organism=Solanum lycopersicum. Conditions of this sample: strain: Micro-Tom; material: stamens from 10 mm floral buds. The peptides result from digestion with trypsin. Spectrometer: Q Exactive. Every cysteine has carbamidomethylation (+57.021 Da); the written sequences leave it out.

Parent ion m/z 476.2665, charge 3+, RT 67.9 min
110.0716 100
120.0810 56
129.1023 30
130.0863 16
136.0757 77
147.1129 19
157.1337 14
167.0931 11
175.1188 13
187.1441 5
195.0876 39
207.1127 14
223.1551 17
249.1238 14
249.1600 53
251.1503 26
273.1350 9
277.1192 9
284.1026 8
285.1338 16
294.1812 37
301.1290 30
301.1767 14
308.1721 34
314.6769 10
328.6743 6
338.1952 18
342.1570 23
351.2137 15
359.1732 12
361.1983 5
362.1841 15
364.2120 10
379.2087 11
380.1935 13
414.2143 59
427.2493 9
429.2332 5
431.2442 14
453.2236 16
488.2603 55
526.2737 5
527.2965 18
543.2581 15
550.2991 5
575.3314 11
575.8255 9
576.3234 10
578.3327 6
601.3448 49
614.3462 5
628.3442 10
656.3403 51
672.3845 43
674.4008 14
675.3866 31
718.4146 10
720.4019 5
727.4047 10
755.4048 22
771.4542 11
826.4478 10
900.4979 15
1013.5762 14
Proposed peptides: {"LYHLEVALGHFK": "confident"}
Mods: none | Calculated mass: 1425.7769 Da | Intensity explained: 79% | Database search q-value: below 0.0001 | Precursor neutral mass: 1425.778 Da | Order taken from the database: L1-Y2
Identified fragments: 147.1129 is y1, 294.1812 is y2, 431.2442 is y3, 488.2603 is y4, 601.3448 is y5, 301.1767 is y5^2, 672.3845 is y6, 771.4542 is y7, 900.4979 is y8, 1013.5762 is y9, 575.8255 is y10^2, 414.2143 is b3, 527.2965 is b4, 656.3403 is b5, 328.6743 is b5^2, 755.4048 is b6, 826.4478 is b7, 129.1023 is y1-H2O, 130.0863 is y1-NH3, 249.1600 is a2, 628.3442 is a5, 167.0931 is int(GH-CO), 195.0876 is int(GH), 223.1551 is int(HL-CO), 251.1503 is int(HL), 273.1350 is int(YH-CO), 285.1338 is int(HF), 301.1290 is int(YH), 308.1721 is int(LGH), 342.1570 is int(GHF), 362.1841 is int(HLE-H2O), 379.2087 is int(ALGH), 380.1935 is int(HLE), 543.2581 is int(YHLE), 110.0716 is H immonium, 120.0810 is F immonium, 136.0757 is Y immonium, 576.3234 is y10^2 isotope